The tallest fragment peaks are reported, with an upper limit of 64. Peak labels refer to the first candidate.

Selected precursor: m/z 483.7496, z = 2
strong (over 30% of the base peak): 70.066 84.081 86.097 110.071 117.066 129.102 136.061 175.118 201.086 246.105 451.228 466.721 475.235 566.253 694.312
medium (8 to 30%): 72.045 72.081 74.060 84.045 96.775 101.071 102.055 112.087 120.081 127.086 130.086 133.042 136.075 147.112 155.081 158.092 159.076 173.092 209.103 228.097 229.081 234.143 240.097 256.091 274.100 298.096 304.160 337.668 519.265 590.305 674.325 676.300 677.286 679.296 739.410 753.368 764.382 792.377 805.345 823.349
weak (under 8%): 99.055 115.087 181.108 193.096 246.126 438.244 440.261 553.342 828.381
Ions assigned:
y1 +R	175.12
y5	590.31
y6 +Y	753.37
b4	519.27
b5 +C[Carbamidomethyl]	679.30
b6 +I	792.38
y1-NH3	158.09
a6	764.38
prec-NH3(2+)	475.24
imm(L/I)	86.10
imm(R-NH3)	112.09
imm(C(cam))	133.04
imm(Y)	136.08
Plausible peptides:
1. [Carbamidomethyl]-RYAAC[Carbamidomethyl]IR: fair, 65%
Precursor neutral mass: 965.485 Da

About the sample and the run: Sample details: organism: Synechococcus; treatment: cyanophage infection. Protease for the digest: trypsin. For these measurements the instrument was Q Exactive and fragmentation was done by HCD.